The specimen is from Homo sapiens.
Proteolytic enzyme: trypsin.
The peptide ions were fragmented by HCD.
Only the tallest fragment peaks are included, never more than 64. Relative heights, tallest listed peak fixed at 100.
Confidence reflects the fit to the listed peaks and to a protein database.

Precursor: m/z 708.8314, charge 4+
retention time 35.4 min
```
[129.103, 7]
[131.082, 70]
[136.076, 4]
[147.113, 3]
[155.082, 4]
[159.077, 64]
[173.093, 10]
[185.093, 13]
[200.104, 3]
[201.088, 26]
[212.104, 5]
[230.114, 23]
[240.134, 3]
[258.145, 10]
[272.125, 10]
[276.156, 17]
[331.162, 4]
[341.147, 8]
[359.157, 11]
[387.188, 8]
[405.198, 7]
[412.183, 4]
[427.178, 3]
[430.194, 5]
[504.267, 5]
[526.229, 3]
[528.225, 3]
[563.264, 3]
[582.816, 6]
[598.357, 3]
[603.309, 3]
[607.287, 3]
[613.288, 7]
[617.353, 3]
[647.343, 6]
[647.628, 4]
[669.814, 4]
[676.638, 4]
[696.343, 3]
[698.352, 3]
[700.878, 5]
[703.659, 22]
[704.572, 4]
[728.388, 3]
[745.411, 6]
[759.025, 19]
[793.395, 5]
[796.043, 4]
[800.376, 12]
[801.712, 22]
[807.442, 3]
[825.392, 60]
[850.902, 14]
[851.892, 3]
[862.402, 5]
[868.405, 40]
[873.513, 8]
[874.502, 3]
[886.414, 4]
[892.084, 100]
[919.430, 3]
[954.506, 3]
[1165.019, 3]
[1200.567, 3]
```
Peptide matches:
  SAAEAQGMSREEYEEYQKQLVEEK: 0.99
Modified residues: none | Error: +1.6 ppm | Share of listed intensity explained: 80% | From protein: Complexin-3 (CPLX3, Q8WVH0) | Protein positions: 32-55 | Protein's organism: Homo sapiens | Neutral mass: 2831.296 Da
Fragment ions: y1-H2O (129.103); a2 (131.082); imm. Y (136.076); y1 (147.113); b2 (159.077); int AE-CO (173.093); int AQ (200.104); int AE (201.088); b3-H2O (212.104); b3 (230.114); y2-H2O (258.145); int AAE (272.125); y2 (276.156); a4 (331.162); b4-H2O (341.147); b4 (359.157); y3-H2O (387.188); y3 (405.198); b5-H2O (412.183); b5 (430.194); y4 (504.267); y9++ (582.816); y5 (617.353); y10++ (647.343); y16+++ (696.343); precursor-NH3++++ (704.572); y6-NH3 (728.388); y6 (745.411); y18+++ (759.025); y12++ (793.395); y19+++ (801.712); y20+++ (825.392); y21+++ (868.405); y7 (873.513); y22+++ (892.084); b20++ (1165.019)